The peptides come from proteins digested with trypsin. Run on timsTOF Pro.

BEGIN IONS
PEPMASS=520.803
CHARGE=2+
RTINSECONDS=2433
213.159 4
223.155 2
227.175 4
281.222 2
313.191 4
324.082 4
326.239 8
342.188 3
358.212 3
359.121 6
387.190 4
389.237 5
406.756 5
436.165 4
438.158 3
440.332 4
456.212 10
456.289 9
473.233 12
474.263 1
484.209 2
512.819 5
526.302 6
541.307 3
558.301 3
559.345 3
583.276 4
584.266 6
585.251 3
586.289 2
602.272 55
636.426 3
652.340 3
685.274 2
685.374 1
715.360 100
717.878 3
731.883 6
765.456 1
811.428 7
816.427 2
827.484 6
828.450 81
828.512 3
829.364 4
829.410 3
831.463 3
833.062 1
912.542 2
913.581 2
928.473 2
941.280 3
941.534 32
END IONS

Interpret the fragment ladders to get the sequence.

Precursor record: m/z 520.803 | charge 2+ | neutral mass 1039.591 Da.

The y ladder begins at 19.018 (water plus a proton) and is read from the C-terminus:
y ion 358.212: +339.194 = an open gap
y ion 473.233: +115.021 = D
y ion 602.272: +129.039 = E
y ion 715.360: +113.088 = L/I
y ion 828.450: +113.090 = L/I
y ion 941.534: +113.084 = L/I
From the last y ion to the intact peptide (MH+): 99.06 = V

Reading from the N-terminal end, the b series starts at a proton (1.007):
b2 213.159: +212.152 = tentatively L/I + V, order unknown
b3 326.239: +113.080 = L/I

These singly charged ions give only part of the sequence: VLLLED<gap 339.194>. L is written for L/I.

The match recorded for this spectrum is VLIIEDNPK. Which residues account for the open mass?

339.194: NPK, 339.191 by calculation
Peptide mass: 1039.591 Da (calculated).

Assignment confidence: near certain
Identified fragments: 358.212 [y3], 473.233 [y4], 602.272 [y5], 715.360 [y6], 828.450 [y7], 941.534 [y8], 213.159 [b2], 326.239 [b3], 456.212 [y4-NH3], 584.266 [y5-H2O], 585.251 [y5-NH3], 811.428 [y7-NH3], 227.175 [internal-LI], 359.121 [internal-EDN]